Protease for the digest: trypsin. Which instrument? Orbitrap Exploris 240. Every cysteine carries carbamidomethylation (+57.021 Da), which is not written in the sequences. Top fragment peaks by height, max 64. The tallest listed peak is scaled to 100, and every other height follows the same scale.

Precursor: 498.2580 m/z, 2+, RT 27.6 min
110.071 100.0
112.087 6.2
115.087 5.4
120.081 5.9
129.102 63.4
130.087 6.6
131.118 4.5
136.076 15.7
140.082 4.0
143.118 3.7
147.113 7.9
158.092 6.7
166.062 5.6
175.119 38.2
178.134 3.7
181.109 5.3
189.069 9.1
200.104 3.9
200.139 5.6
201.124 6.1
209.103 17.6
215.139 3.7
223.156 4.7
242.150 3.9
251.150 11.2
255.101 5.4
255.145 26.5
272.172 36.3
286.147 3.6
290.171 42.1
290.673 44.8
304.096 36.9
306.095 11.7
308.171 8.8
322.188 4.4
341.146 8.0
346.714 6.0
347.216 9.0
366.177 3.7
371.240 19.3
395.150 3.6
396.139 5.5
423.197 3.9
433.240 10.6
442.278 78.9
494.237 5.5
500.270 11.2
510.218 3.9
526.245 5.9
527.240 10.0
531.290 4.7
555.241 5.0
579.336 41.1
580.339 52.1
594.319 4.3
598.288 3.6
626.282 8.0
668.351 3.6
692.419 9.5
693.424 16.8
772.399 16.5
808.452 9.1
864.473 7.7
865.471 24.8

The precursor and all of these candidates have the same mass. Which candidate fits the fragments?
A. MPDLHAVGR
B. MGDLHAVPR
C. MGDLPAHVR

Chosen: B (MGDLHAVPR). Matched b and y ions: 2 for A, 11 for B and 8 for C.

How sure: 0.99
Matched peaks:
- Imm-H, 110.07
- y4, 442.28
- y5^2, 290.17
- y5, 579.34
- y1, 175.12
- b3, 304.10
- y2, 272.17
- y2-NH3, 255.15
- y3, 371.24
- int HA, 209.10
- int LH, 251.15
- y6, 692.42
- b2, 189.07
- int HAV, 308.17
- y8, 864.47
- y1-NH3, 158.09
- Imm-R-NH3, 112.09
- y6^2, 346.71
- int HA-CO, 181.11
- int LH-CO, 223.16
- int LHA, 322.19
- int GDLH, 423.20
- int DLH, 366.18